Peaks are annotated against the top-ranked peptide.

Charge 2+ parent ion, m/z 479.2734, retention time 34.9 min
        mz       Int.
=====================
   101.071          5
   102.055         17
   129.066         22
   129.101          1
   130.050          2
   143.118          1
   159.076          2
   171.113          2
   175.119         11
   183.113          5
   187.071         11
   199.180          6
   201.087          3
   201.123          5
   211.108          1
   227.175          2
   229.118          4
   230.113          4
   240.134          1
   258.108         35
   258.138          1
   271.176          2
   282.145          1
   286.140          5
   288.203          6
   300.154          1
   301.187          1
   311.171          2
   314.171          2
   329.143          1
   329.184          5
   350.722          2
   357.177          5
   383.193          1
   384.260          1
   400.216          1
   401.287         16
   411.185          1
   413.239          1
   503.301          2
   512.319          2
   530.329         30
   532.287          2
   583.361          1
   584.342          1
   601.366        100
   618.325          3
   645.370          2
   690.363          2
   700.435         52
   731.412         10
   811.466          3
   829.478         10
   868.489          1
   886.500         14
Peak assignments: 175.119 is y1, 288.203 is y2, 401.287 is y3, 530.329 is y4, 601.366 is y5, 301.187 is y5^2, 700.435 is y6, 350.722 is y6^2, 829.478 is y7, 886.500 is y8, 129.066 is b2, 258.108 is b3, 357.177 is b4, 271.176 is y2-17, 384.260 is y3-17, 512.319 is y4-18, 583.361 is y5-18, 584.342 is y5-17, 811.466 is y7-18, 868.489 is y8-18, 101.071 is a2, 230.113 is a3, 329.184 is a4, 143.118 is internal-VA-28, 159.076 is internal-GE-28, 171.113 is internal-VA, 187.071 is internal-GE, 199.180 is internal-LI-28, 201.087 is internal-AE, 201.123 is internal-EV-28, 211.108 is internal-EV-18, 227.175 is internal-LI, 229.118 is internal-EV, 282.145 is internal-EVA-18, 286.140 is internal-GEV, 300.154 is internal-EVA, 314.171 is internal-AEL, 413.239 is internal-VAEL, 102.055 is imm E
First choice: AGEVAELIR [very high, 99%]
Formula: C41H72N12O14
Matched intensity: 91%
Backbone bonds with an ion: 8 of 8
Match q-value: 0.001
Protein match: Glucosamine-6-phosphate deaminase (nagB, B2UN29)
Measured neutral mass: 956.532 Da
Termini: one end was not made by the enzyme
Stretches of unproven order: none

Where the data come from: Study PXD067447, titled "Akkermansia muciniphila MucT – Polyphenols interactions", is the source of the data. The origin of the sample is Akkermansia muciniphila ATCC BAA-835. Conditions of this sample: strain: MucT (ATCC BAA-835); material: cells; medium: basal medium; treatment: vehicle control; time: 12 h. Enzyme: trypsin. The instrument in this experiment was Orbitrap Exploris 480; ions were fragmented by HCD.